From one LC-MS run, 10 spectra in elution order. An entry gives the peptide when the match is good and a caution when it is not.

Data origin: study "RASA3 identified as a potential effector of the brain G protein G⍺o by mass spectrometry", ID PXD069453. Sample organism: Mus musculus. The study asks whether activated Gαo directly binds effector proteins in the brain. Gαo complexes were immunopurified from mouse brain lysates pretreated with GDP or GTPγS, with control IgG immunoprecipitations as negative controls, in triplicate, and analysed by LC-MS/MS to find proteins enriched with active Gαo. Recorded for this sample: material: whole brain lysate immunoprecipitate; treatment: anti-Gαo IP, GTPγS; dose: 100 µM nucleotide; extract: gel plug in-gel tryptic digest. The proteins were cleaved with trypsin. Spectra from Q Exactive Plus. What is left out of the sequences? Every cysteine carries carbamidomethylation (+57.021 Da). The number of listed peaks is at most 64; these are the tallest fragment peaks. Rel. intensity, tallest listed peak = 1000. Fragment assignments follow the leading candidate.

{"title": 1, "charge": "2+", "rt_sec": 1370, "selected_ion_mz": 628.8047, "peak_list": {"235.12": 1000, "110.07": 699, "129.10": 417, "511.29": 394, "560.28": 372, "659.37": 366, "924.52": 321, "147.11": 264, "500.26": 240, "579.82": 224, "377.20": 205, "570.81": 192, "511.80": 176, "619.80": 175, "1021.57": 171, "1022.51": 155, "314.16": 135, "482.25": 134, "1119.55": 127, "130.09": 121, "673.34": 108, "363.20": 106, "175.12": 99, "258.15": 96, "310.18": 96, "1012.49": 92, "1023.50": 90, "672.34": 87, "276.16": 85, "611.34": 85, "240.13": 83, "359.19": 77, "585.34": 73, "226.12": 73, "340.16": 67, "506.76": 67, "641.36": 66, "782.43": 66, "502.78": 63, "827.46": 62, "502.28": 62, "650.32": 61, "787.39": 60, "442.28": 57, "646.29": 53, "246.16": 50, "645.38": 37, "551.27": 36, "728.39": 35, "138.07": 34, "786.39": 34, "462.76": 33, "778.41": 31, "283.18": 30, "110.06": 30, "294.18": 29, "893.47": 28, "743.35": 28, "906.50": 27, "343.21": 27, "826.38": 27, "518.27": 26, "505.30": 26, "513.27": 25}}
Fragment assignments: 110.07 [Imm-H], 129.10 [y1-H2O], 130.09 [y1-NH3], 147.11 [y1], 235.12 [b2], 258.15 [y2-H2O], 276.16 [y2], 283.18 [internal PGK], 294.18 [internal PPV], 314.16 [b3-H2O], 359.19 [y3-H2O], 377.20 [y3], 462.76 [y9-H3PO4²⁺], 500.26 [b5-H3PO4], 505.30 [y4], 511.29 [y10-H3PO4²⁺], 513.27 [internal PGKTE], 551.27 [y10-H2O²⁺], 560.28 [y10²⁺], 579.82 [prec-H3PO4²⁺], 619.80 [prec-H2O²⁺], 641.36 [y6-H2O], 659.37 [y6], 728.39 [y7-H3PO4], 782.43 [b8-H3PO4], 826.38 [y7], 827.46 [y8-H3PO4], 924.52 [y9-H3PO4], 1021.57 [y10-H3PO4], 1119.55 [y10]
Interpretation: HPPVS[Phospho]PGKTEK - firm
Elemental formula: C52H86N15O19P; Theoretical neutral mass: 1255.5962 Da; Matched intensity: 70%; Bonds covered: 8 of 10

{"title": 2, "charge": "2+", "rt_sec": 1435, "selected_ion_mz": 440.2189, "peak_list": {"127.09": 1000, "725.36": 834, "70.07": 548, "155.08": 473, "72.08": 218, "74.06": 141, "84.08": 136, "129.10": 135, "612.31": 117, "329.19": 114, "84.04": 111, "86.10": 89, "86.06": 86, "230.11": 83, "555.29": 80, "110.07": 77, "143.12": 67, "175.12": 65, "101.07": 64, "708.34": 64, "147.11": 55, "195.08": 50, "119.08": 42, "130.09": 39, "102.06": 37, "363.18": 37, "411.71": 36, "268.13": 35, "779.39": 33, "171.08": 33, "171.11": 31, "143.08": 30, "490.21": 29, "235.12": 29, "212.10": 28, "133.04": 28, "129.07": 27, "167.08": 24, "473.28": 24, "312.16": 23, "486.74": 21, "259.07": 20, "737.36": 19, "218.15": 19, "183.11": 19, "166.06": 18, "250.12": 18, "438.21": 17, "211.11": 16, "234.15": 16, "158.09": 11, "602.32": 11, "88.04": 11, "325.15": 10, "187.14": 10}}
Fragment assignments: 70.07 [Imm-P], 84.04 [Imm-E-H2O], 102.06 [Imm-E], 143.08 [a2], 158.09 [y1-NH3], 171.08 [b2], 175.12 [y1], 250.12 [b3-H2O], 268.13 [b3], 325.15 [b4], 329.19 [y3], 555.29 [y5], 612.31 [y6]
Interpretation: [Acetyl]-GAPGEPGPR - speculative

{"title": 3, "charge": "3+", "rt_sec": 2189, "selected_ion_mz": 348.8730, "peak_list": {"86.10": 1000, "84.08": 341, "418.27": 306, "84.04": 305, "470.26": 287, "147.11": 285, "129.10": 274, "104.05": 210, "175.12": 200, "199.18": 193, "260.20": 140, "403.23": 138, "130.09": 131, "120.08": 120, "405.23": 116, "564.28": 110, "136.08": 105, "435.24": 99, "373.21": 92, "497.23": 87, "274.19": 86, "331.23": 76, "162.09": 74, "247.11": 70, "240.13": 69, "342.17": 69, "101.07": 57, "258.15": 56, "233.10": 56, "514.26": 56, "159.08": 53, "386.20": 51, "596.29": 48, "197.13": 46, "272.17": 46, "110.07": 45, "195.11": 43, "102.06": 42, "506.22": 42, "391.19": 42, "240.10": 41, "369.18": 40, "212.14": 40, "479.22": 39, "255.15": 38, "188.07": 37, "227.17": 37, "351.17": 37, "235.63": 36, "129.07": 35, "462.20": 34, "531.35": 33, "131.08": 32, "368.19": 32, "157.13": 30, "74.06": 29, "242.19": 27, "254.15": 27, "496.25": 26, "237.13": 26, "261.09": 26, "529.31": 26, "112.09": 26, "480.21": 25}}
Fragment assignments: 74.06 [y1²⁺], 84.04 [Imm-Q-NH3], 84.08 [Imm-K-NH3], 86.10 [Imm-L/I], 101.07 [Imm-Q], 129.10 [y1-H2O], 130.09 [y1-NH3], 147.11 [y1], 240.13 [b2-H2O], 242.19 [y2-H2O], 258.15 [b2], 260.20 [y2], 331.23 [y3], 368.19 [b3-H2O], 369.18 [b3-NH3], 386.20 [b3], 418.27 [y4], 496.25 [b4-H2O], 497.23 [b4-NH3], 514.26 [b4], 531.35 [y5]
Interpretation: KQ[Deamidated]QQLSALK - good; KQQ[Deamidated]QLSALK - speculative
Elemental formula: C45H81N13O15; Theoretical neutral mass: 1043.5975 Da; Matched intensity: 53%; Bonds covered: 7 of 8

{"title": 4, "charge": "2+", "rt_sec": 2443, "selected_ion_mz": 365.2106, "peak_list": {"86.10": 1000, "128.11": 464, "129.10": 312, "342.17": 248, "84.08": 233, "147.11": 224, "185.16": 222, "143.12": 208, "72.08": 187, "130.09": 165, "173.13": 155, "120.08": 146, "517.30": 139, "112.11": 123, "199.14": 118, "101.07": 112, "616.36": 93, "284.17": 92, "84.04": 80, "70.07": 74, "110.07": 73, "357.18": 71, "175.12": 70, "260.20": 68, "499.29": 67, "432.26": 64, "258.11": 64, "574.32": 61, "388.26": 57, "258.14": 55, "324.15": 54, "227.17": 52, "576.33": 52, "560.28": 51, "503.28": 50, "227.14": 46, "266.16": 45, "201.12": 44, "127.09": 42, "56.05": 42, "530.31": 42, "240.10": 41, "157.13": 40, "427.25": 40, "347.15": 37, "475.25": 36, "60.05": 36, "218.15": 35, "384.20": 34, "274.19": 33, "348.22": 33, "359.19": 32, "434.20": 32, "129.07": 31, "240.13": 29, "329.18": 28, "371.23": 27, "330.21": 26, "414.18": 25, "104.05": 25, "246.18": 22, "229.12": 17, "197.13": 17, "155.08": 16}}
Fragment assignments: 60.05 [Imm-S], 84.08 [Imm-K-NH3], 86.10 [Imm-L/I], 129.10 [y1-H2O], 130.09 [y1-NH3], 147.11 [y1], 199.14 [a2], 201.12 [y2-NH3], 218.15 [y2], 227.14 [b2], 258.14 [y3-NH3], 324.15 [b3-H2O], 342.17 [b3], 357.18 [internal DIGA], 371.23 [y4-NH3], 388.26 [y4], 503.28 [y5], 616.36 [y6]
Interpretation: [Delta:H(2)C(2)]-SLDIGAK - good
Theoretical neutral mass: 728.4069 Da; Matched intensity: 46%; Bonds covered: 5 of 6

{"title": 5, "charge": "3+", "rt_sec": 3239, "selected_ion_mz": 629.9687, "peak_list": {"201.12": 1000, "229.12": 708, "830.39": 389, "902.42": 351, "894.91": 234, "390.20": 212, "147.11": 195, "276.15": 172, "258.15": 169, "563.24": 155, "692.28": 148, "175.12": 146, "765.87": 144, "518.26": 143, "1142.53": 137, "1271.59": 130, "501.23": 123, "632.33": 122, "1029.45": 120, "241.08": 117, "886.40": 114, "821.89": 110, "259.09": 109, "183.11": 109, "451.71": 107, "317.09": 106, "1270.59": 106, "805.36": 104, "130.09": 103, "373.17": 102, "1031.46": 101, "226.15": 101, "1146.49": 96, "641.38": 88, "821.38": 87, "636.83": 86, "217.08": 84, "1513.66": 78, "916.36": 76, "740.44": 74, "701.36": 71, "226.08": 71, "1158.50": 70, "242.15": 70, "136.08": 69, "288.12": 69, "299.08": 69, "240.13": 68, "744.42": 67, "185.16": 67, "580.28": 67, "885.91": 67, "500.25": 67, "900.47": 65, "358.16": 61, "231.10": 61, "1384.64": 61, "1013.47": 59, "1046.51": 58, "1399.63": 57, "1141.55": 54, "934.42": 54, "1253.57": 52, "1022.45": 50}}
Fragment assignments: 130.09 [y1-NH3], 147.11 [y1], 201.12 [a2], 229.12 [b2], 231.10 [internal EE-CO], 241.08 [internal EE-H2O], 242.15 [internal QI], 258.15 [y2-H2O], 259.09 [internal EE], 276.15 [y2], 358.16 [b3], 373.17 [y3-NH3], 390.20 [y3], 500.25 [y4-H2O], 501.23 [y4-NH3], 518.26 [y4], 636.83 [y10²⁺], 701.36 [y11²⁺], 744.42 [y6], 765.87 [y12²⁺], 821.38 [y13-H2O²⁺], 821.89 [y13-H2O²⁺+i], 830.39 [y13²⁺], 885.91 [y14-H2O²⁺], 886.40 [y14-NH3²⁺], 894.91 [y14²⁺]
Interpretation: VEEEEERN[Deamidated]QILQNEK - tentative; VEEEEERNQ[Deamidated]ILQNEK - speculative

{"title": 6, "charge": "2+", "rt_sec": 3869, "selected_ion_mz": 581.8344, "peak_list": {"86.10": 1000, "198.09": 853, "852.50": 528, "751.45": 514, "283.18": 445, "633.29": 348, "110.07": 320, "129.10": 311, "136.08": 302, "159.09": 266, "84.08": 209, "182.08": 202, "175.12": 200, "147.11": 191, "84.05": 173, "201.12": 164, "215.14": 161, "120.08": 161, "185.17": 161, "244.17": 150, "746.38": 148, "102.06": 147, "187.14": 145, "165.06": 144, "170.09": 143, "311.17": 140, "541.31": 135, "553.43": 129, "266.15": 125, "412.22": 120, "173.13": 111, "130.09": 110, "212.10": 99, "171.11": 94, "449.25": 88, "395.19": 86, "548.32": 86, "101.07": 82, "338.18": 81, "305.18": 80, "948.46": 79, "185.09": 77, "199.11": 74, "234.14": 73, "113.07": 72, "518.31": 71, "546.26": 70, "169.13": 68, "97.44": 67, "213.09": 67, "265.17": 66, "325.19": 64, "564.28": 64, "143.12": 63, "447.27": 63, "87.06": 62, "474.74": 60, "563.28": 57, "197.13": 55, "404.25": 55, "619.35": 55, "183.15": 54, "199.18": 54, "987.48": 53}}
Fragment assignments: 84.08 [Imm-K-NH3], 86.10 [Imm-L/I], 87.06 [Imm-N], 110.07 [Imm-H], 113.07 [a1], 129.10 [y1-H2O], 130.09 [y1-NH3], 143.12 [internal GI-CO], 147.11 [y1], 170.09 [a2], 171.11 [internal GI], 187.14 [internal IT-CO], 197.13 [internal IT-H2O], 198.09 [b2], 199.11 [internal TP], 215.14 [internal IT], 234.14 [y2], 283.18 [a3], 305.18 [y3], 311.17 [b3], 395.19 [b4-NH3], 404.25 [y4], 412.22 [b4], 447.27 [internal PLHV], 449.25 [internal TPLH], 518.31 [internal PLHVA], 541.31 [y5], 751.45 [y7], 852.50 [y8]
Interpretation: [Delta:H(2)C(2)]-NGITPLHVASK - fair

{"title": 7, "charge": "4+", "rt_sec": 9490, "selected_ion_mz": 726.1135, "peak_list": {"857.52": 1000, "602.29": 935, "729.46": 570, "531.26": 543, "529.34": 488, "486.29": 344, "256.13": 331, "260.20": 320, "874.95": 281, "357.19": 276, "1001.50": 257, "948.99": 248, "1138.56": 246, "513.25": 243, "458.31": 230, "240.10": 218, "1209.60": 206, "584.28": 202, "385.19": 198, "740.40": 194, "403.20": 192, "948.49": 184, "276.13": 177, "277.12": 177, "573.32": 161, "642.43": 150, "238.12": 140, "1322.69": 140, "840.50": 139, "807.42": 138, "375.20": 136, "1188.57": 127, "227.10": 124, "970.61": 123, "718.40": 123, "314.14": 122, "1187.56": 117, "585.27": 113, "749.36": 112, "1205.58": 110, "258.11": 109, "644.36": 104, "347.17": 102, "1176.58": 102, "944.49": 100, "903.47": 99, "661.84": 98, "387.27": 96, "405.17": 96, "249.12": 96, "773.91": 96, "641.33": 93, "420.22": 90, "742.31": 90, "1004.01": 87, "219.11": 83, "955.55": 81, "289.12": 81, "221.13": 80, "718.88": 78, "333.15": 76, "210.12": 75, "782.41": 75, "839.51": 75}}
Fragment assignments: 219.11 [internal AF], 221.13 [internal TF-CO], 227.10 [internal PE], 238.12 [b3-H2O], 240.10 [internal EQ-H2O], 249.12 [internal TF], 256.13 [b3], 258.11 [internal EQ], 260.20 [y2], 276.13 [internal FQ], 277.12 [internal FE], 314.14 [internal GQQ], 333.15 [internal QFG], 347.17 [internal FQA], 375.20 [a4], 385.19 [b4-H2O], 403.20 [b4], 405.17 [internal FEQ], 486.29 [y4], 513.25 [b5-H2O], 531.26 [b5], 573.32 [y5], 584.28 [b6-H2O], 602.29 [b6], 644.36 [y6], 661.84 [y12²⁺], 749.36 [b7], 773.91 [y14-NH3²⁺], 782.41 [y14²⁺], 807.42 [y7], 874.95 [y16²⁺], 944.49 [y8], 948.49 [y17²⁺], 948.99 [y17²⁺+i], 1001.50 [y9], 1004.01 [y18-NH3²⁺], 1138.56 [y10], 1209.60 [y11], 1322.69 [y12]
Interpretation: [Delta:H(2)C(2)]-AGTFQAFEQFGQQLLAHGHYASPEIK - good
Theoretical neutral mass: 2900.4246 Da; Matched intensity: 62%; Bonds covered: 18 of 25

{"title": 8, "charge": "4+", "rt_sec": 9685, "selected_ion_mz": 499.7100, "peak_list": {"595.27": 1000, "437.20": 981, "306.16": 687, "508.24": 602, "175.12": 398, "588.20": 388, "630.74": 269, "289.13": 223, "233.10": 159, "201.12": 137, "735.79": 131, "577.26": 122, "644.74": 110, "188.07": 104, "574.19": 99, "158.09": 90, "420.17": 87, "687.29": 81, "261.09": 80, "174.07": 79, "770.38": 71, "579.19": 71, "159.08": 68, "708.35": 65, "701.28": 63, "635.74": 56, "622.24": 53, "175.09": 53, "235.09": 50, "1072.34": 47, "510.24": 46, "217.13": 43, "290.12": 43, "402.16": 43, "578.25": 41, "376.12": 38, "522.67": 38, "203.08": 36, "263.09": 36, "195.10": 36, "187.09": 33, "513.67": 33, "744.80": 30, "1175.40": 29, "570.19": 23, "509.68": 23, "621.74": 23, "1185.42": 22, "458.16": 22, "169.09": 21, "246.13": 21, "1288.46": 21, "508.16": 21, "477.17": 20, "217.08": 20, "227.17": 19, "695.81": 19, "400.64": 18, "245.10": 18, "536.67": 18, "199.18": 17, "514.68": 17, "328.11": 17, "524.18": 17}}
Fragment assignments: 158.09 [y1-NH3], 159.08 [internal SA], 175.09 [internal AM-CO], 175.12 [y1], 199.18 [internal LL-CO], 201.12 [internal LS], 203.08 [internal AM], 217.08 [internal DT], 227.17 [internal LL], 233.10 [a2], 235.09 [internal MM-CO], 261.09 [b2], 263.09 [internal MM], 289.13 [y2-NH3], 290.12 [internal SAM], 306.16 [y2], 376.12 [b3], 420.17 [y3-NH3], 437.20 [y3], 477.17 [b4], 508.24 [y4], 570.19 [internal PFSAE[Cation:Ca]], 577.26 [y5-H2O], 588.20 [b5-H2O], 595.27 [y5], 695.81 [y12²⁺], 708.35 [y6], 1288.46 [b11]
Interpretation: MEDTEPFSAELLSAMMR + a calcium ion in place of two protons (+37.947 Da) (site open) - good

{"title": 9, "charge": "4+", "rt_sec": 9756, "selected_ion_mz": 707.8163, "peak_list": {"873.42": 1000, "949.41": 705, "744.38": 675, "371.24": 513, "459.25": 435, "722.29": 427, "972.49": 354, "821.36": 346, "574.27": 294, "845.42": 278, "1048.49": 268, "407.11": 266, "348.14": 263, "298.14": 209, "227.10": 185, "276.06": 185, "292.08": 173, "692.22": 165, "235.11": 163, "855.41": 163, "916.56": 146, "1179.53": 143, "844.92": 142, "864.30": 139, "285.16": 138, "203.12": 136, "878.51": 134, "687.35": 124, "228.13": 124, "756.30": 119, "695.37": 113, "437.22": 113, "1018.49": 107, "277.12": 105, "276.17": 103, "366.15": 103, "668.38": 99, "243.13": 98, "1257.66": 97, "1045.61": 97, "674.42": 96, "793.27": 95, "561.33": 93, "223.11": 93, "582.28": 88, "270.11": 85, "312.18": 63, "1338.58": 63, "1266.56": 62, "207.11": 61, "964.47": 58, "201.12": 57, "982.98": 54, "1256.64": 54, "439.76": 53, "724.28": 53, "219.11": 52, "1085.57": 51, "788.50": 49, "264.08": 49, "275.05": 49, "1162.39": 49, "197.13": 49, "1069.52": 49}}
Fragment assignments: 219.11 [internal AF], 227.10 [internal EP], 228.13 [internal NL], 264.08 [a2], 270.11 [internal DPG], 276.06 [internal CD], 277.12 [internal FE], 285.16 [internal LGN], 292.08 [b2], 312.18 [y2], 407.11 [b3], 459.25 [y3], 574.27 [y4], 687.35 [y5], 692.22 [b6], 744.38 [y6], 793.27 [b7], 844.92 [y15²⁺], 845.42 [y15²⁺+i], 855.41 [y7-H2O], 864.30 [b8], 873.42 [y7], 972.49 [y8], 982.98 [y17²⁺], 1018.49 [y18²⁺], 1085.57 [y9], 1256.64 [y11]
Interpretation: MCDPGMTAFEPEALGNLVEGLDFHR with a sodium ion in place of a proton (+21.982 Da) (unlocalised) - good

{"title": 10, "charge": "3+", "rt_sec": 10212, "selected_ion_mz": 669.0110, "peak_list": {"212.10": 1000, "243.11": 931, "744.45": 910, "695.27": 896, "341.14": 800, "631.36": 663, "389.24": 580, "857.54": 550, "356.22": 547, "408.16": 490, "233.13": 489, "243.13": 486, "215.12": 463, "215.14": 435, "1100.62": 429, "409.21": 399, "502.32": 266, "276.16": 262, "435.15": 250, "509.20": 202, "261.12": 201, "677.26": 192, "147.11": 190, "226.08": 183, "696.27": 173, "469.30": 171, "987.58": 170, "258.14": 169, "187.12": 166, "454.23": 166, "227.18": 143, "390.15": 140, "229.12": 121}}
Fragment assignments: 147.11 [y1], 212.10 [internal PN], 215.14 [internal EL-CO], 227.18 [internal LI], 229.12 [internal DL], 233.13 [a2], 243.11 [b2-H2O], 243.13 [internal EL], 258.14 [y2-H2O], 261.12 [b2], 276.16 [y2], 341.14 [internal PNE], 356.22 [internal ELI], 389.24 [y3], 390.15 [b3-H2O], 408.16 [b3], 435.15 [internal M[Oxidation]TAD], 454.23 [internal LPNE], 469.30 [internal LIEL], 502.32 [y4], 509.20 [b4], 631.36 [y5], 677.26 [b6-H2O], 695.27 [b6], 744.45 [y6], 857.54 [y7], 1100.62 [y9]
Interpretation: [Acetyl]-AFM[Oxidation]TADLPNELIELLEK - good
Elemental formula: C90H145N19O30S; Theoretical neutral mass: 2004.0125 Da; Matched intensity: 88%; Bonds covered: 12 of 16